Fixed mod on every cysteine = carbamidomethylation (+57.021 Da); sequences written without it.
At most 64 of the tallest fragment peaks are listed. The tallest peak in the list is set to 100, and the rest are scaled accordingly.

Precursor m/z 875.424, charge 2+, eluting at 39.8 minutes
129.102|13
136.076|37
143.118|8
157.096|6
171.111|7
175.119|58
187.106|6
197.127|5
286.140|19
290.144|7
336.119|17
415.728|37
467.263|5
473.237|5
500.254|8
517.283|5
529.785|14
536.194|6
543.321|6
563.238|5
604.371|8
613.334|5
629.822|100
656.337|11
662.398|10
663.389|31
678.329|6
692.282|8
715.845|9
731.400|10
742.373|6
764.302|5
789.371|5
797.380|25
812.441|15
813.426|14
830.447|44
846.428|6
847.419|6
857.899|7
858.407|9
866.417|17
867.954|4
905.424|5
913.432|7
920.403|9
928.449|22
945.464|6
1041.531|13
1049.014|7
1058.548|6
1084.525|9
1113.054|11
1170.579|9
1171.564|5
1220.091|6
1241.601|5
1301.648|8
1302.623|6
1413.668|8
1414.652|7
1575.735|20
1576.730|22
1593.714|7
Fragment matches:
| m/z | ion |
|---|---|
| 175.12 | y1 |
| 290.14 | y2 |
| 517.28 | y4 |
| 830.45 | y7 |
| 945.46 | y8 |
| 473.24 | y8^2 |
| 1058.55 | y9 |
| 529.79 | y9^2 |
| 629.82 | y11^2 |
| 715.85 | y13^2 |
| 797.38 | y14^2 |
| 157.10 | b2 |
| 563.24 | b6 |
| 692.28 | b7 |
| 920.40 | b9 |
| 1575.74 | b15 |
| 500.25 | y4-NH3 |
| 613.33 | y5-NH3 |
| 742.37 | y6-NH3 |
| 812.44 | y7-H2O |
| 813.43 | y7-NH3 |
| 928.45 | y8-NH3 |
| 1041.53 | y9-NH3 |
| 1170.58 | y10-NH3 |
| 1241.60 | y11-NH3 |
| 678.33 | y12-H2O^2 |
| 1413.67 | y13-NH3 |
| 1576.73 | y14-NH3 |
| 129.10 | a2 |
| 866.42 | precursor-H2O^2 |
| 336.12 | YGD internal |
| 136.08 | Y immonium |
Call: GVYGDAEIDAELARDR (secure)
Elemental formula: C73H116N22O28
Monoisotopic mass: 1748.8329 Da
Matched intensity: 65%
Cleavages seen: 10 of 15
Protein match: Aminopeptidase N (FRAAL1858, Q0RPM3)
Protein positions: 696-711
Precursor neutral mass: 1748.833 Da

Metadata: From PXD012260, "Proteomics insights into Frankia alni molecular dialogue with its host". Sample from Frankia alni ACN14a. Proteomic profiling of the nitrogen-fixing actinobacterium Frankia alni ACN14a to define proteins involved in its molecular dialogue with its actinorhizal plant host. Experimental condition: strain: ACN14a. Digestion enzyme: trypsin. The peptides were measured on Q Exactive.